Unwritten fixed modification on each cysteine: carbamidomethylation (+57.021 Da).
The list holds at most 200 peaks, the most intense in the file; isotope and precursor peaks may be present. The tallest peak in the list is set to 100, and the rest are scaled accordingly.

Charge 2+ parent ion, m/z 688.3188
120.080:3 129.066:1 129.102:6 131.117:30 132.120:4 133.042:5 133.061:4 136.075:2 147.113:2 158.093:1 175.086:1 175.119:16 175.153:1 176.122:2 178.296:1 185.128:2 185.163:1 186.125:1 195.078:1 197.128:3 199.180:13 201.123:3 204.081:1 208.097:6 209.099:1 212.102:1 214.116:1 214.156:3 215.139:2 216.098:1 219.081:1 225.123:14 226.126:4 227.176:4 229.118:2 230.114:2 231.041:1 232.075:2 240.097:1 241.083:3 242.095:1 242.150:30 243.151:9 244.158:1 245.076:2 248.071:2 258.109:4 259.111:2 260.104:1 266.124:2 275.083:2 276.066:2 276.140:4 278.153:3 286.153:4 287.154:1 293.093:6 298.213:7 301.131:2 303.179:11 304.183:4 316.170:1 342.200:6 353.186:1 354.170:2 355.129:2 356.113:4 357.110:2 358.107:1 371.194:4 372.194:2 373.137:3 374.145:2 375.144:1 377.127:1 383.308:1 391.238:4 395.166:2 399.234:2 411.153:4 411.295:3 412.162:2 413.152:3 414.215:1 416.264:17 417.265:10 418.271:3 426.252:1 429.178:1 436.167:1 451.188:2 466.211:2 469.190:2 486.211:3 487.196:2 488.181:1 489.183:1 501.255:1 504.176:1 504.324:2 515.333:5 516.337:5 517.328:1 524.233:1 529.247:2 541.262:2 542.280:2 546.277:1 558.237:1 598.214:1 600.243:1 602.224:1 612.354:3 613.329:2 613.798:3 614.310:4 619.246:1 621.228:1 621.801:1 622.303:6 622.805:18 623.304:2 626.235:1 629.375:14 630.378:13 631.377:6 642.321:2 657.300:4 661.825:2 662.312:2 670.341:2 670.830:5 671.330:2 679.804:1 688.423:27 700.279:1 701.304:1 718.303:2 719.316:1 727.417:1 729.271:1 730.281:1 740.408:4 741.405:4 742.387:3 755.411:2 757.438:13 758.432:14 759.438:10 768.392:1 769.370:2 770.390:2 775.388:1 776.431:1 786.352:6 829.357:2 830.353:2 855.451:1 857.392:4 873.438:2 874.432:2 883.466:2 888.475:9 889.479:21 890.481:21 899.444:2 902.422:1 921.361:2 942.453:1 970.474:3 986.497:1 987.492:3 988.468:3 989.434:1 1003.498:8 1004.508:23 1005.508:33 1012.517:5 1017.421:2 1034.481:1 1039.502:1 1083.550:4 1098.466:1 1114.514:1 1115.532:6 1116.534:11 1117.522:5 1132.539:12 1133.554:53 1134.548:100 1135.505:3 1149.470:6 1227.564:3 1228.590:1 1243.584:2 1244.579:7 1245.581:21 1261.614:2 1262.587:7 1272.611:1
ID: ILDIYHQEACN (good, 90%)
PTMs: only the fixed ones
Molecular formula: C59H90N16O20S
Error: -0.5 ppm
Explained intensity: 8%
Cleavages seen: 8 of 10
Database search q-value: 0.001
Taxon: Mus musculus
Stretches of unproven order: Y5-H6
Assigned peaks:
133.042 → immonium C(cam)
133.061 → y1
136.075 → immonium Y
199.180 → a2
227.176 → b2
275.083 → y2-H2O
276.066 → y2-NH3
293.093 → y2
342.200 → b3
542.280 → b9^2
621.228 → y5
622.303 → b10^2
679.804 → p-NH3^2
727.417 → a6
755.411 → b6
883.466 → b7
921.361 → y7
1012.517 → b8
1017.421 → y8-NH3
1083.550 → b9
1149.470 → y9
1243.584 → b10

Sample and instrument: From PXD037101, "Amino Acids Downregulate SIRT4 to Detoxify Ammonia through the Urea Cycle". The sample derives from Mus musculus. Recorded for this sample: material: liver; extract: carbamyl-lysine peptide immunoenrichment. Peptides were generated by digestion with trypsin. Fragmentation was carried out by HCD, with Orbitrap Fusion Lumos as the instrument.